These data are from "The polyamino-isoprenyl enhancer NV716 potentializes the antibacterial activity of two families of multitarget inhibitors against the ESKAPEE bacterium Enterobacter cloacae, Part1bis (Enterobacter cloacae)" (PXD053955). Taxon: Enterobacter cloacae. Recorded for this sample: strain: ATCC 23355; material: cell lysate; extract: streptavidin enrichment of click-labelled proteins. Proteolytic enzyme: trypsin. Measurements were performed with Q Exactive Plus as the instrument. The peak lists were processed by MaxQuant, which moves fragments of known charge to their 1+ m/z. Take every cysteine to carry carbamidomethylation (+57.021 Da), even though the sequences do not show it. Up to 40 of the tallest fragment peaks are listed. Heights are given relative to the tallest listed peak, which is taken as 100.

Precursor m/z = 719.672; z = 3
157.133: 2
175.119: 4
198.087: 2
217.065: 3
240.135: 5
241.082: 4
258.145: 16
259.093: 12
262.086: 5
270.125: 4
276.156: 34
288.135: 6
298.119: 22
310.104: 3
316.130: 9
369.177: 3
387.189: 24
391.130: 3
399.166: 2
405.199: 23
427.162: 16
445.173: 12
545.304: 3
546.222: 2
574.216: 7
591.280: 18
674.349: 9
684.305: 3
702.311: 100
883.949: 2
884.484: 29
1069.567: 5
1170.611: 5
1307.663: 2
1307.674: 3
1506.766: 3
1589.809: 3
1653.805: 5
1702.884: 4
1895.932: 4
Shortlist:
- M(+15.99)NELM(+15.99)AQHTGQPLEQIER (0.99)
Formula: C88H145N27O32S2; Calculated mass: 2155.9990 Da; Matched intensity: 21%; Backbone bonds with an ion: 11 of 17
Assignments: y1+ = 175.119 | b2-CH4SO+ = 198.087 | b2+ = 262.086 | b3+ = 391.130 | y4+ = 545.304 | y5+ = 674.349 | y15++ = 883.949 | y7+ = 884.484 | y9+ = 1069.567 | y10+ = 1170.611 | y11+ = 1307.674 | y13+ = 1506.766 | y14-CH4SO+ = 1589.809 | y14+ = 1653.805 | y15-CH4SO+ = 1702.884 | y16+ = 1895.932